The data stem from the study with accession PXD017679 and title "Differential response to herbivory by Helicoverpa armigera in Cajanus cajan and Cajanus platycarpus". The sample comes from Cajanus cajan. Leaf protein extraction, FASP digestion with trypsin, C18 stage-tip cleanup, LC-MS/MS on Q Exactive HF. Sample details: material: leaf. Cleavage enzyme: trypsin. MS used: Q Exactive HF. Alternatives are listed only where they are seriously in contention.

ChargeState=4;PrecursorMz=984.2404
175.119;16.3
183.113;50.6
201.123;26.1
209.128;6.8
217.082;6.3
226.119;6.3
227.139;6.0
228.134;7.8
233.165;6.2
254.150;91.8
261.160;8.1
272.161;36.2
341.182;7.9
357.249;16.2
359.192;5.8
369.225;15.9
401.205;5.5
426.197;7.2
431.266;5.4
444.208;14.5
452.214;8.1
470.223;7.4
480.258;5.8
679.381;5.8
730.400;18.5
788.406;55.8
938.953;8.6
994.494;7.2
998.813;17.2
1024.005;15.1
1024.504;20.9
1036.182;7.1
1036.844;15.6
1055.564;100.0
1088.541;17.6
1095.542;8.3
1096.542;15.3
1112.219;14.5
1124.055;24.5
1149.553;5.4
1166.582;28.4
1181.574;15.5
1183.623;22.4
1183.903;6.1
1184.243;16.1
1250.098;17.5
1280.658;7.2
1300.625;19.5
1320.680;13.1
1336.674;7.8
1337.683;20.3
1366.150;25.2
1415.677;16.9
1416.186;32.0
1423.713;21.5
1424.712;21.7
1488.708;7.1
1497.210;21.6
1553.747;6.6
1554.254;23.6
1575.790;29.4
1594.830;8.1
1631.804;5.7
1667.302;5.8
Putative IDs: {"LSALSEAGVIYVMTHDSIGLGEDGPTHQPVEHLASFR": "99%"}
Mods: none
Calculated mass: 3932.9367 Da
Explained intensity: 73%
Backbone bonds with an ion: 23 of 36
Residues the ladder does not order: L1-S2, S5-E6, G8-V9, S17-I18, G19-L20, G21-D23, G24-T26, V30-E31, H32-L33, A34-F36
Peaks accounted for: y1 = 175.12; b2-H2O = 183.11; b2 = 201.12; internal SE = 217.08; internal QP = 226.12; internal AGV = 228.13; b3-H2O = 254.15; b3 = 272.16; internal SALS = 359.19; internal ALSE = 401.21; y4 = 480.26; y6 = 730.40; y14++ = 788.41; y17++ = 938.95; y19++ = 1024.01; y19++ isotope = 1024.50; y28+++ = 1036.18; y9 = 1055.56; y21++ = 1124.06; y10-NH3 = 1166.58; y22++ = 1181.57; y10 = 1183.62; y33+++ = 1183.90; y33+++ isotope = 1184.24; y23++ = 1250.10; y24++ = 1300.63; y11 = 1320.68; y25++ = 1366.15; y26++ = 1415.68; y26++ isotope = 1416.19; b29++ = 1488.71; y27++ = 1497.21; y28++ = 1553.75; y28++ isotope = 1554.25; y14 = 1575.79; y30++ = 1631.80; y31++ = 1667.30